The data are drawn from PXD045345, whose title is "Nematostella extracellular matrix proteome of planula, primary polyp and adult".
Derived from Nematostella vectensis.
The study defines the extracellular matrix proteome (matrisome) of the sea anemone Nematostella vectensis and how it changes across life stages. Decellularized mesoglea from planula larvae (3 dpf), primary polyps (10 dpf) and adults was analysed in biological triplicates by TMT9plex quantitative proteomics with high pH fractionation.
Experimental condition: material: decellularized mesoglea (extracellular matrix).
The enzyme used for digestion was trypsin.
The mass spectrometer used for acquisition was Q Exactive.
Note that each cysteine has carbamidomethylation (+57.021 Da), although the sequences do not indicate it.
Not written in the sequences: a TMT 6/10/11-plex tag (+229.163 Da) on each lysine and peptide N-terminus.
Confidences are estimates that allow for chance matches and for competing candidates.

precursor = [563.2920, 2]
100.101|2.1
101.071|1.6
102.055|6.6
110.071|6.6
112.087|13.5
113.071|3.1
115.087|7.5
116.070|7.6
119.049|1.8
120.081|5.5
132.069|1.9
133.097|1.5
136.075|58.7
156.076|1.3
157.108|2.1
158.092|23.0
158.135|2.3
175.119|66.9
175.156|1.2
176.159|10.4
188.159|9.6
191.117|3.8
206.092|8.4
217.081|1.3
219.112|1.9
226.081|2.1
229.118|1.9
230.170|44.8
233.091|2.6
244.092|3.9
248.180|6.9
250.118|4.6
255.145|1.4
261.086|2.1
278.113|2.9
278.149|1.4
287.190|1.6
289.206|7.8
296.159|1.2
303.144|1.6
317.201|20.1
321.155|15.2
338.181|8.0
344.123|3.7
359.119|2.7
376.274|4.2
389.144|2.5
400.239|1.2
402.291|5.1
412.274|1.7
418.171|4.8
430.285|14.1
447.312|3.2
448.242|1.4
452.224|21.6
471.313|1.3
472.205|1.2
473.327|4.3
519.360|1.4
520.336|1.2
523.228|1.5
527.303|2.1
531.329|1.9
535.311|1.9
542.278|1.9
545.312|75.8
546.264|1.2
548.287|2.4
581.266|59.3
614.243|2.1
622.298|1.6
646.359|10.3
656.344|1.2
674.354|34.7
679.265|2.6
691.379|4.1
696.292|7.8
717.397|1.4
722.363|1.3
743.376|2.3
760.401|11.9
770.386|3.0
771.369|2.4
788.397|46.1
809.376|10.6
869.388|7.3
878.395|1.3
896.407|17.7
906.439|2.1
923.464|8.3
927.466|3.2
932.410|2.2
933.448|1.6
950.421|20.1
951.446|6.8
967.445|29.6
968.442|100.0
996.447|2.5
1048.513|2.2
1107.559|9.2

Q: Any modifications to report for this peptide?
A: No modification to report.

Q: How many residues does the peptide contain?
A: Length: 7 residues.

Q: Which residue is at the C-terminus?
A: R (arginine).

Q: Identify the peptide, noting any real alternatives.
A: SLDENYR
ID confidence: firm, 99%

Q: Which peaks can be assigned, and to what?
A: 545.312: b3; 175.119: y1; 581.266: y4; 136.075: immonium Y; 788.397: b5; 230.170: intact tag; 674.354: b4; 158.092: y1-NH3; 452.224: y3; 317.201: b1; 321.155: y2-NH3; 430.285: b2; 112.087: immonium R-NH3; 760.401: a5; 809.376: y6; 646.359: a4; 338.181: y2; 696.292: y5; 289.206: a1; 102.055: immonium E; 402.291: a2; 250.118: int NY-CO; 244.092: int EN; 770.386: b5-H2O; 278.113: int NY; 359.119: int DEN; 679.265: y5-NH3; 771.369: b5-NH3; 226.081: int EN-H2O; 157.108: y1-H2O; 527.303: b3-H2O; 229.118: int LD; 412.274: b2-H2O; 933.448: b6-H2O; 656.344: b4-H2O; 472.205: int LDEN

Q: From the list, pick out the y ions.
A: y1, y2, y3, y4, y5 and y6.

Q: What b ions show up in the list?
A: b1, b2, b3, b4 and b5.

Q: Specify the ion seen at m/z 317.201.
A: The ion at m/z 317.201 is b1, corresponding to the first residue (S), charge 1+.